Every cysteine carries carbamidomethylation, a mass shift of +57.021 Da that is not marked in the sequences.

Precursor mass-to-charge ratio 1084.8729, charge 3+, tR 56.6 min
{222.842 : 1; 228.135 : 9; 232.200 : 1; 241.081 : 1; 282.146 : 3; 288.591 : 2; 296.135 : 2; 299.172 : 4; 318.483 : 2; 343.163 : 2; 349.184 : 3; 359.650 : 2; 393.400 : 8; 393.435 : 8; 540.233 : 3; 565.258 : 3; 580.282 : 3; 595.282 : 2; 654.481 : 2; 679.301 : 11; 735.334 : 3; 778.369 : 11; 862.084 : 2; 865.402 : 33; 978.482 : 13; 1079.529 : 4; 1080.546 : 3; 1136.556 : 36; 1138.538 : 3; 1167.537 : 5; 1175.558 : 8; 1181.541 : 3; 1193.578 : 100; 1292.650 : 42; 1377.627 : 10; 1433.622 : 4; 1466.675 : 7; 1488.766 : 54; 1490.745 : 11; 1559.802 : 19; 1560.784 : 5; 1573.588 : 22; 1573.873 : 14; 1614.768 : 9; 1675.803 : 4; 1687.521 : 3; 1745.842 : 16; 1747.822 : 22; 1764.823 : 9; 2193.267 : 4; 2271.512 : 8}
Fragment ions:
y3 +SSR: 349.184
y5 +SE: 565.258
y6 +N: 679.301
y7 +V: 778.369
y8 +S: 865.402
y9 +L: 978.482
y10 +T: 1079.529
y11 +G: 1136.556
y12 +G: 1193.578
y13 +V: 1292.650
y15 +PV: 1488.766
y16 +A: 1559.802
b2 +QV: 228.135
b3 +A: 299.172
b17: 1764.823
y12-H2O: 1175.558
b3-NH3: 282.146
b5-NH3: 540.233
b13-NH3: 1377.627
b16-H2O: 1675.803
b17-NH3: 1747.822
internal SHA: 296.135
Proposed peptide: QVAEENSLEVSHAIADAPVVGGTLSVNSESSR, probability 0.90
Chemical formula: C135H222N40O53
Calculated mass: 3251.5906 Da
Stretches of unproven order: Q1-V2, E4-D16, P18-V19, S28-E29, S30-R32

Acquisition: organism=Schistosoma mansoni. Sample conditions: material: esophageal fragment; time: adult, 45 days after mouse infection. For digestion, trypsin was used.